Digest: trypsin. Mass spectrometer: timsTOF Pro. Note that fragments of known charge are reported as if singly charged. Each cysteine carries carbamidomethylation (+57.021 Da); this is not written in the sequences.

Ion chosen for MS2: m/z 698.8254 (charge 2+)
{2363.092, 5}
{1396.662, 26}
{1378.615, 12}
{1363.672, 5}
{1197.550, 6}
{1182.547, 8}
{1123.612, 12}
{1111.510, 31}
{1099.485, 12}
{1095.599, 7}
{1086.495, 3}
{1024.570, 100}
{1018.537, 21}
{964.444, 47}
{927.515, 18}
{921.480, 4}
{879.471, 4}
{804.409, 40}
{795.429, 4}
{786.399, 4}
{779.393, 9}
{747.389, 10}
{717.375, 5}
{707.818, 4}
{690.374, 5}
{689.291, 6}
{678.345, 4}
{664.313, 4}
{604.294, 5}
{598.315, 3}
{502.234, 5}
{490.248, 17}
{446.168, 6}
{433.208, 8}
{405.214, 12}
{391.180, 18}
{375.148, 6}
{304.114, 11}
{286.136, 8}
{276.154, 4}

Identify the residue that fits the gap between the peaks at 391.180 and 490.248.
The spacing comes out at 99.068. That corresponds to valine (V), residue mass 99.068.

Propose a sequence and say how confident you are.
VDAFCGGSIVN(deam)EK
Confidence: confident, 99%

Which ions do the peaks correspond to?
276.154 is y2, 391.180 is y3, 490.248 is y4, 690.374 is y6, 747.389 is y7, 804.409 is y8, 964.444 is y9, 1111.510 is y10, 1182.547 is y11, 286.136 is b3, 433.208 is b4, 786.399 is y8-H2O, 405.214 is a4

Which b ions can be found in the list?
b3 and b4.

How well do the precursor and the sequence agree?
The computed m/z is 698.8243; the error is therefore +1.6 ppm.

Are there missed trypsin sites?
Missed sites: 0.